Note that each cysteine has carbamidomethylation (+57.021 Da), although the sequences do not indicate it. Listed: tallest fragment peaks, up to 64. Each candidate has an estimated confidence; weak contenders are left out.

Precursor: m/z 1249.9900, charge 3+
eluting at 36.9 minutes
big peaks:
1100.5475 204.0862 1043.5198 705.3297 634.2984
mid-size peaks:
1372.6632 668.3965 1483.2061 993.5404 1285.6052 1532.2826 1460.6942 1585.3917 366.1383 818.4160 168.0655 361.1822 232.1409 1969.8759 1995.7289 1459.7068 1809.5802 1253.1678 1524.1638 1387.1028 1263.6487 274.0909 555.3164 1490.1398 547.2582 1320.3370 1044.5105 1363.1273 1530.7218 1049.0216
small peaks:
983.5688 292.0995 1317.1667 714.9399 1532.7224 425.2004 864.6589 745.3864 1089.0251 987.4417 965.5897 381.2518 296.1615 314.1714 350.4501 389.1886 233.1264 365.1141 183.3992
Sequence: EALLQLPLAVQEELLSLVQEASSGQGPGALASWEGR with an M+1 precursor
Est. probability: 0.75
Competing matches: EALLQLPLAVQ(deam)EELLSLVQEASSGQGPGALASWEGR, probability 0.10; EALLQLPLAVQEELLSLVQ(deam)EASSGQGPGALASWEGR, probability 0.05
Protein match: Protein KHNYN (KHNYN, O15037)
Residues: 177-212
Species: Homo sapiens
Peaks accounted for for the first candidate: 232.1409: y2 | 361.1822: y3 | 547.2582: y4 | 634.2984: y5 | 705.3297: y6 | 818.4160: y7 | 1043.5198: y10 | 1100.5475: y11 | 1285.6052: y13 | 1372.6632: y14 | 1459.7068: y15 | 1530.7218: y16 | 314.1714: b3 | 555.3164: b5 | 668.3965: b6 | 296.1615: b3-H2O | 381.2518: PLAV internal

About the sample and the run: The origin of the sample is Homo sapiens. The sample: strain: HEK293T; material: virus-like particles; genotype: GAG-eDHFR bait; treatment: vehicle (DMSO). Digested with trypsin. The experiment used HCD for fragmentation.